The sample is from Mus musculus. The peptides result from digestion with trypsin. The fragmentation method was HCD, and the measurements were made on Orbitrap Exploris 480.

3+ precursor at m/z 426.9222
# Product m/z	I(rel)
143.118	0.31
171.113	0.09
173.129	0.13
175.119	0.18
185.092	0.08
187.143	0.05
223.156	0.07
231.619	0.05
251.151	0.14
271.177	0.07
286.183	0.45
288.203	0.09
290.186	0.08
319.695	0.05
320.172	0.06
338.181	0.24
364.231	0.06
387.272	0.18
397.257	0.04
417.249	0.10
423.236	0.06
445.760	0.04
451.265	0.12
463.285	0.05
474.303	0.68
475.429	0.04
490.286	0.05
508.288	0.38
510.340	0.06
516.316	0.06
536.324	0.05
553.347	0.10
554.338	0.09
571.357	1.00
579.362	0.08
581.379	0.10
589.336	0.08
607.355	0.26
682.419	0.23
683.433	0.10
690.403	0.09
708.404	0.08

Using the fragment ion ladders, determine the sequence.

Precursor m/z = 426.9222, charge = 3+, neutral mass = 1277.745 Da.

y-ion series, C-terminus onward, starting at 19.018 (water plus a proton):
y1 175.119: +156.101 = R
y2 288.203: +113.084 = L/I
y3 387.272: +99.069 = V
y4 474.303: +87.031 = S
y5 571.357: +97.054 = P
Final y -> MH+: 707.40 = an unread stretch

b series, read from the N-terminus, starting from a proton (1.007):
b ion 338.181: +337.174 = an unread stretch
b ion 451.265: +113.084 = L/I
b ion 508.288: +57.023 = G
b ion 607.355: +99.067 = V
b ion 708.404: +101.049 = T

Reading, N- to C-terminus: [337.174]LGVTPSVLR (unresolved stretches are given as masses). Mass does not tell L from I, so L stands for either.

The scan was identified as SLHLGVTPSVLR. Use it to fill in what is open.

- SLH: calculated 337.175, observed 337.174
The peptide's calculated mass is 1277.746 Da.

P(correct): 99%
Fragment assignments: 175.119 [y1+]; 288.203 [y2+]; 387.272 [y3+]; 474.303 [y4+]; 571.357 [y5+]; 286.183 [y5++]; 338.181 [b3+]; 451.265 [b4+]; 508.288 [b5+]; 607.355 [b6+]; 708.404 [b7+]; 271.177 [y2-NH3+]; 553.347 [y5-H2O+]; 320.172 [b3-H2O+]; 173.129 [a2+]; 579.362 [a6+]; 143.118 [int. LG-CO]; 171.113 [int. LG]; 185.092 [int. PS]; 223.156 [int. LH-CO]; 251.151 [int. LH]; 364.231 [int. LHL]